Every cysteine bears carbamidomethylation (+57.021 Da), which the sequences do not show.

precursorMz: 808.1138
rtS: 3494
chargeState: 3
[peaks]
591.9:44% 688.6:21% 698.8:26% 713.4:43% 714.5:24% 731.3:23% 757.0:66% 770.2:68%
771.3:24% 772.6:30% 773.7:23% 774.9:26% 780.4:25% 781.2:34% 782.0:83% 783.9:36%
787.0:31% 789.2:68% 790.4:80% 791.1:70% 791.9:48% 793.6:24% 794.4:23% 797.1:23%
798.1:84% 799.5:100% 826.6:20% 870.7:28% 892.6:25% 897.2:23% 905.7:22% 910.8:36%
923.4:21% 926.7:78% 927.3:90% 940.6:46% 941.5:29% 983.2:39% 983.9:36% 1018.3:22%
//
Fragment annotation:
713.4 → y6
714.5 → y6 isotope
757.0 → y13++
770.2 → y20+++
826.6 → y7
892.6 → b8-H2O
910.8 → b8
926.7 → y16++
940.6 → y8
941.5 → y8 isotope
983.2 → y17++
Putative peptide: DVDKILLISEDLKNIGNTFFK - 90%
Mass error: +1.7 ppm
Explained intensity: 28%
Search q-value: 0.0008
Protein's organism: Mus musculus
Measured neutral mass: 2421.320 Da
Residues the ladder does not order: V2-K4, S9-K13, G16-K21

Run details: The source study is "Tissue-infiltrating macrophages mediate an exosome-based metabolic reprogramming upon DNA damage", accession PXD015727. In terms of species, the sample is from Mus musculus. Experimental condition: run type: fraction series; material: bone marrow-derived macrophage conditioned medium; medium: serum-free medium; time: 24 hours culture; extract: SDS-PAGE gel slices, in-gel trypsin digest. Protease used: trypsin. Recorded on LTQ Orbitrap. Expect fragment mass errors of up to 0.5 m/z.